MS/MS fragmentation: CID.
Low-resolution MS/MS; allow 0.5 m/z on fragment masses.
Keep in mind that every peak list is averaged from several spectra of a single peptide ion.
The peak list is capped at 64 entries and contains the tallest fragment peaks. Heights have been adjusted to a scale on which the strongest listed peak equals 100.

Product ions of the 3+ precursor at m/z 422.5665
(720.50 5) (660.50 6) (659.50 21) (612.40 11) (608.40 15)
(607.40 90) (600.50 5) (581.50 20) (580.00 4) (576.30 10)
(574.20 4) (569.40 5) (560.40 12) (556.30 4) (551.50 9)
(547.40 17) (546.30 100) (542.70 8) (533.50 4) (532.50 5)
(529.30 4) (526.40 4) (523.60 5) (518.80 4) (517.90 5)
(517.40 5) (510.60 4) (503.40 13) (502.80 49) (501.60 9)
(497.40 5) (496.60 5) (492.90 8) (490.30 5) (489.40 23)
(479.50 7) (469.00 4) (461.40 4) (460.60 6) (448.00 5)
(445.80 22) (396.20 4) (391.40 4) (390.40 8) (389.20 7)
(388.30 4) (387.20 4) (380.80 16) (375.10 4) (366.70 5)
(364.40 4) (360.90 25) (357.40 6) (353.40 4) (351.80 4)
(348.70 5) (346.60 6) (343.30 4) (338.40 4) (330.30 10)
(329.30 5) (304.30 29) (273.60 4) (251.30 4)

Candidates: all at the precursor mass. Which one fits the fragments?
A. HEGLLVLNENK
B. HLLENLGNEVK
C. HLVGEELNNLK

B, peptide HLLENLGNEVK. Compare the matched b and y ions: 3 for A, 18 for B and 3 for C.

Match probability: 0.99
Peak annotations: 251.30 = b2; 304.30 = b5(2+); 330.30 = y6(2+); 360.90 = b6(2+); 364.40 = b3; 489.40 = y4; 490.30 = y4 isotope; 546.30 = y5; 547.40 = y5 isotope; 551.50 = b10-18(2+); 560.40 = b10(2+); 607.40 = b5; 608.40 = b5 isotope; 659.50 = y6; 660.50 = y6 isotope; 720.50 = b6